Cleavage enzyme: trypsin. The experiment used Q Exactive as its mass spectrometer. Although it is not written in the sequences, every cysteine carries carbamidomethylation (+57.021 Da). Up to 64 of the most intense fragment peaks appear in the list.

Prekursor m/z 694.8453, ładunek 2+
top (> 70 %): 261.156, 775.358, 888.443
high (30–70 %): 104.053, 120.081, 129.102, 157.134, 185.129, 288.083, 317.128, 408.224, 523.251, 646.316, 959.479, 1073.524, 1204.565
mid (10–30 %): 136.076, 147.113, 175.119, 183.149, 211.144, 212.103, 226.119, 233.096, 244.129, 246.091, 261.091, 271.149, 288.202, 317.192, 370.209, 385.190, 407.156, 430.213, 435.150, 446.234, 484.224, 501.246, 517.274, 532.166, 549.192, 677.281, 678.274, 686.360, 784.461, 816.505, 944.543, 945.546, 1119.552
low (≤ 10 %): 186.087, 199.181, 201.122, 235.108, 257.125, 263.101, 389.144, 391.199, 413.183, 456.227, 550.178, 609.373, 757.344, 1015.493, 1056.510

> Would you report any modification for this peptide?
None to report.

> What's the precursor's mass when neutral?
Evaluating 2 × (m/z − 1.00728) gives 1387.676 Da.

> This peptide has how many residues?
The peptide is 13 residues long.

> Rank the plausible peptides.
ALMNALEEAEAAR (prob. 99%)

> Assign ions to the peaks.
175.12 is y1, 317.19 is y3, 446.23 is y4, 517.27 is y5, 646.32 is y6, 775.36 is y7, 888.44 is y8, 959.48 is y9, 1073.52 is y10, 1204.57 is y11, 185.13 is b2, 430.21 is b4, 501.25 is b5, 757.34 is y7-H2O, 413.18 is b4-NH3, 484.22 is b5-NH3, 157.13 is a2, 186.09 is internal NA, 246.09 is internal MN, 317.13 is internal MNA, 104.05 is imm(M)

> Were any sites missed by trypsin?
There are none.

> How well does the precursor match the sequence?
m/z calculated: 694.8456. Resulting error: -0.4 ppm.

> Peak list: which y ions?
y1, y3, y4, y5, y6, y7, y8, y9, y10 and y11.

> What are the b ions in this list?
b2, b4 and b5.